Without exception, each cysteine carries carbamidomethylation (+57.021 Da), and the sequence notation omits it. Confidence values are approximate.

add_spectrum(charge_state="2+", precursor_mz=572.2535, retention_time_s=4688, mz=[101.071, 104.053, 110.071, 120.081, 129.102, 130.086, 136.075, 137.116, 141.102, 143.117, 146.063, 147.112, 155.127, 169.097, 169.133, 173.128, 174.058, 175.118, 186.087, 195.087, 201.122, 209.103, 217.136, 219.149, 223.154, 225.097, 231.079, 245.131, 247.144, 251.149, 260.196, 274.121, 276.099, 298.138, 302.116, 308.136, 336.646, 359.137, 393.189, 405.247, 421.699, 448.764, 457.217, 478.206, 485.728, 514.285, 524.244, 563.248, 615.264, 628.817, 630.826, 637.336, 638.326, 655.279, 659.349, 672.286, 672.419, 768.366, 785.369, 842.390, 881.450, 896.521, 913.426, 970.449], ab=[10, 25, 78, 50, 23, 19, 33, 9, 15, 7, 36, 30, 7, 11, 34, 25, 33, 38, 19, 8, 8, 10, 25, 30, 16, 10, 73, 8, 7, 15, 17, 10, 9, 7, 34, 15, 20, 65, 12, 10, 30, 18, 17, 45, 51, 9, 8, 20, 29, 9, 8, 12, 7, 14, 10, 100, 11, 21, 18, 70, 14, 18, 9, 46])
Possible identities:
- [+42.0106]-MGAGLGHGMDR (very high)
Chemical formula: C45H74N16O15S2
Explained intensity: 60%
Protein match: Heterogeneous nuclear ribonucleoprotein M (HNRNPM, P52272)
Position in protein: 419-429
Taxon: Homo sapiens
Measured neutral mass: 1142.492 Da
Stretches of unproven order: G8-D10
Annotated peaks: 175.118 y1; 478.206 y4; 615.264 y5; 308.136 y5++; 672.286 y6; 336.646 y6++; 785.369 y7; 393.189 y7++; 842.390 y8; 421.699 y8++; 913.426 y9; 457.217 y9++; 970.449 y10; 485.728 y10++; 174.058 b1; 231.079 b2; 302.116 b3; 359.137 b4; 146.063 a1; 274.121 a3; 563.248 p-H2O++; 186.087 int. GAG; 195.087 int. GH; 104.053 imm. M; 110.071 imm. H

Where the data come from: Biological source: Homo sapiens. Sample details: material: cultured cells; method: SILAC triplex (light, medium, heavy), Q Exactive HCD DDA; mixed cell types: embryonic stem cells, embryonic stem cell-derived MSC, bone marrow-derived MSC; extract: chromatin-bound protein fraction; fraction: 8. enzyme=trypsin. Spectra were acquired by HCD fragmentation.